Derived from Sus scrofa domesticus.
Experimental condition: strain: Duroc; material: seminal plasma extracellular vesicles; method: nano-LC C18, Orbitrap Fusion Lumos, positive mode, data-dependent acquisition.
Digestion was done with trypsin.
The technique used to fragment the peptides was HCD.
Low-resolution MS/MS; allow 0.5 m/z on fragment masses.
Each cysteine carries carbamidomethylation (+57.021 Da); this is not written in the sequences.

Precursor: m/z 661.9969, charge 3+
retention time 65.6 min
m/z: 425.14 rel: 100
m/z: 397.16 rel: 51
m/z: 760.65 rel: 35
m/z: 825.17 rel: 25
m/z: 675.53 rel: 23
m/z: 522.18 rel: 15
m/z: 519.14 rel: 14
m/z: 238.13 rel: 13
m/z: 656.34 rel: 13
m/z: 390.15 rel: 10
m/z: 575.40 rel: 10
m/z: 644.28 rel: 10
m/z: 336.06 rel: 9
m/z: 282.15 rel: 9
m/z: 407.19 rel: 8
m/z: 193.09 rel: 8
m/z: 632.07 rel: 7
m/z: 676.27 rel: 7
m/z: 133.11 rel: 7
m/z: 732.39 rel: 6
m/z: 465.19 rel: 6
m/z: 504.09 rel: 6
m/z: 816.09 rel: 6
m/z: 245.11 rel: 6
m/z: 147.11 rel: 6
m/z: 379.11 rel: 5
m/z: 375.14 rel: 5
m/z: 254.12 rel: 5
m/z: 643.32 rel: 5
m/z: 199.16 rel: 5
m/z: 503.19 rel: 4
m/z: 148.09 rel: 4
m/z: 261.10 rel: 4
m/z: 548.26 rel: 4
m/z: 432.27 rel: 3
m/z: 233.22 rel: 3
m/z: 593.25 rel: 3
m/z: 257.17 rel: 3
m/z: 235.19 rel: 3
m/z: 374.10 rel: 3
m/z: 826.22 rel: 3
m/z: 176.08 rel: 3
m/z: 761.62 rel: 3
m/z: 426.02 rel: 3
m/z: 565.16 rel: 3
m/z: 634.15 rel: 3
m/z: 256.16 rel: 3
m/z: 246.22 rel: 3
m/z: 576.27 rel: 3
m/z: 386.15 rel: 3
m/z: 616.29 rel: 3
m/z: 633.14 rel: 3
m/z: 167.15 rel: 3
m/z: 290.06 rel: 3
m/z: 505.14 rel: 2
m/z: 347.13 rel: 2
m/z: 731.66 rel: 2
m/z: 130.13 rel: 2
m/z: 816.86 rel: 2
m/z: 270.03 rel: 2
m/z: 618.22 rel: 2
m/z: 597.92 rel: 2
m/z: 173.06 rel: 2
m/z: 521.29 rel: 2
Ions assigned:
y1	147.11
y3	347.13
y10++	519.14
y11++	575.40
y13++	675.53
y15++	760.65
y16++	825.17
b1	176.08
b2	336.06
b3	465.19
b4	522.18
precursor-H2O+++	656.34
Match: [+27.9949]-FCEGLSILNRGSSGMTVK
Confidence: very likely
Modifications: formylation on the N-terminus
Bond coverage: 9 of 17
Observed mass: 1982.969 Da